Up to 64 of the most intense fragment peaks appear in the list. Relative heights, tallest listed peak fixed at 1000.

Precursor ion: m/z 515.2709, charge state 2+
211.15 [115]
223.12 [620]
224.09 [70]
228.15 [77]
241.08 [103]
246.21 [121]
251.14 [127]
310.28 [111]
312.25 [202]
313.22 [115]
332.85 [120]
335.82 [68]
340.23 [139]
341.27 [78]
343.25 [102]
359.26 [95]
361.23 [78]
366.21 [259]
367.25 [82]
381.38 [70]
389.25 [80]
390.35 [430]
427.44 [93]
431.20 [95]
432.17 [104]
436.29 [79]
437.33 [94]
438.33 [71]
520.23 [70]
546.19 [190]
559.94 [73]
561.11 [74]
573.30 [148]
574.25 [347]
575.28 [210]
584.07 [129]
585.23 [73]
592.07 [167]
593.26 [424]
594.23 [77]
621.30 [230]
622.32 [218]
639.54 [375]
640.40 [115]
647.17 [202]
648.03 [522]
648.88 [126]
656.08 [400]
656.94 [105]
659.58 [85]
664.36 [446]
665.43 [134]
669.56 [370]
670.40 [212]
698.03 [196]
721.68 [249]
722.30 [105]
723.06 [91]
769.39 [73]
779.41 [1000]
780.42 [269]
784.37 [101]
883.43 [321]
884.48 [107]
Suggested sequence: SYDAHPIVK [0.70]; else SYDAHPLVK [0.25]
Assigned peaks, assuming the first:
y7: 779.41
a2: 223.12
y6: 664.36
y7^2: 390.35
y5: 593.26
b5: 574.25
b8: 883.43
y7 iso1: 780.42
b3: 366.21
a5: 546.19
y6 iso1: 665.43
b2: 251.14
y2: 246.21
y6^2: 332.85
b8 iso1: 884.48
b7: 784.37
y3: 359.26
b3 iso1: 367.25
y5 iso1: 594.23
y2-18: 228.15
y7-18^2: 381.38

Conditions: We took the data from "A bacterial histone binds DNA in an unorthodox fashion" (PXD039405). The sample: organism: Bdellovibrio bacteriovorus; material: cells; extract: sucrose gradient top fraction (soluble cytosolic proteins); method: LTQ Orbitrap Velos, CID, 120 min stepped gradient. The protease used was trypsin. Fragmented by CID. Fragment masses are of low resolution, good to about 0.5 m/z.